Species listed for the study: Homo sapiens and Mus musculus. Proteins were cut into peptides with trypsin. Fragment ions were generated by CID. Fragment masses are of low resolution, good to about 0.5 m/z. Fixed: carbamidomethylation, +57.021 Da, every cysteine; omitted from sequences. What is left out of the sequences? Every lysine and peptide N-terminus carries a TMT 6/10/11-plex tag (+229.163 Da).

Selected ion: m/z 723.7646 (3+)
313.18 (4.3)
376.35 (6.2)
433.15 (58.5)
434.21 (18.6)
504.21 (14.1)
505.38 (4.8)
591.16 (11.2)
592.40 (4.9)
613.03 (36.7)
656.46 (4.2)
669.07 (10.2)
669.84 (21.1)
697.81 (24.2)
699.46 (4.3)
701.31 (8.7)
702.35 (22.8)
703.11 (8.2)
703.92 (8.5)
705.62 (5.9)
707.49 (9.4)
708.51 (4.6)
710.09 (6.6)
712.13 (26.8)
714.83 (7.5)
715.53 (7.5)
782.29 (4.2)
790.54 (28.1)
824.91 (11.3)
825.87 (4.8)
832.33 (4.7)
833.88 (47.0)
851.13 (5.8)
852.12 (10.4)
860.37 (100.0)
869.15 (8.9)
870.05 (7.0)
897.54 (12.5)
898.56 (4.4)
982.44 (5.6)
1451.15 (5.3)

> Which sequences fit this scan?
LQQVNGLGQGLIQSAGK, probability 99%

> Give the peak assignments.
* 376.35 = y1
* 433.15 = y2
* 434.21 = y2 M+1
* 504.21 = y3
* 505.38 = y3 M+1
* 591.16 = y4
* 613.03 = b10++
* 669.84 = b11++
* 701.31 = y5-H2O
* 702.35 = y5-NH3
* 824.91 = b14-H2O++ or b14-NH3++
* 832.33 = y6
* 833.88 = b14++
* 860.37 = b15-H2O++
* 869.15 = b15++ or b6
* 897.54 = b16++
* 982.44 = b7

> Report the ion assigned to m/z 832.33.
The identity of the m/z 832.33 peak is y6: the last 6 residues (IQSAGK), charge 1+.

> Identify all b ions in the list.
b7, b10, b11, b14 and b16.